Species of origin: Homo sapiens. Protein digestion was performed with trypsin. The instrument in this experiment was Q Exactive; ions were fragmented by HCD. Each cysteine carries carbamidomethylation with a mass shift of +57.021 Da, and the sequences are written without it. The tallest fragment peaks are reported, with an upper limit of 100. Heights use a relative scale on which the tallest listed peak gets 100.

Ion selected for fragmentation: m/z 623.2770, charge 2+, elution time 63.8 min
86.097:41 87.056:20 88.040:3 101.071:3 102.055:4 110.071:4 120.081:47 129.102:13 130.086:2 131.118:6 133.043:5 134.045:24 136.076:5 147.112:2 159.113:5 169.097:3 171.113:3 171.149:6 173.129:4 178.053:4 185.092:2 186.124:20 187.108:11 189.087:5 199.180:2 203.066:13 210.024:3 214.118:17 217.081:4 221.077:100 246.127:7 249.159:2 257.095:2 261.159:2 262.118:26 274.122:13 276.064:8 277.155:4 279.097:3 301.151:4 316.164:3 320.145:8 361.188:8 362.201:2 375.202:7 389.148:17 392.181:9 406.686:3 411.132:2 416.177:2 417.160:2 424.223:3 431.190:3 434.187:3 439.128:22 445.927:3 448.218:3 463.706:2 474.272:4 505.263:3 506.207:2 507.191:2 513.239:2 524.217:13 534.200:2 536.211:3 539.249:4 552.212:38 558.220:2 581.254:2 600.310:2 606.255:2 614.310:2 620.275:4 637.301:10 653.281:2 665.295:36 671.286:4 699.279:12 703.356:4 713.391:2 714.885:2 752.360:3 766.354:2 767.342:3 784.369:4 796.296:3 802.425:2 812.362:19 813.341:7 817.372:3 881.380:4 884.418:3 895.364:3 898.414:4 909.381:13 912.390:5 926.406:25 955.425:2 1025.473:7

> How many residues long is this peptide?
10 residues long.

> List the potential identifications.
#1 ICDYLFNVSD (0.99)

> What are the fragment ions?
134.05 y(1)+, 221.08 y(2)+, 320.15 y(3)+, 434.19 y(4)+, 581.25 y(5)+, 274.12 b(2)+, 389.15 b(3)+, 552.21 b(4)+, 665.30 b(5)+, 812.36 b(6)+, 926.41 b(7)+, 1025.47 b(8)+, 203.07 y(2)-H2O+, 416.18 y(4)-H2O+, 417.16 y(4)-NH3+, 534.20 b(4)-H2O+, 909.38 b(7)-NH3+, 246.13 a(2)+, 524.22 a(4)+, 637.30 a(5)+, 784.37 a(6)+, 898.41 a(7)+, 159.11 VS-CO internal, 169.10 VS-H2O internal, 186.12 NV-CO internal, 187.11 VS internal, 214.12 NV internal, 249.16 YL-CO internal, 261.16 LF internal, 262.12 FN internal, 276.06 CD internal, 277.16 YL internal, 279.10 DY internal, 301.15 NVS internal, 361.19 FNV internal, 375.20 LFN internal, 392.18 DYL internal, 424.22 YLF internal, 439.13 CDY internal, 448.22 FNVS internal, 474.27 LFNV internal, 539.25 DYLF internal, 86.10 immonium L/I, 87.06 immonium N, 88.04 immonium D, 120.08 immonium F, 133.04 immonium C(cam), 136.08 immonium Y

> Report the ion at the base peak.
The m/z 221.077 peak is y(2)+, meaning the last 2 residues (SD), charge 1+.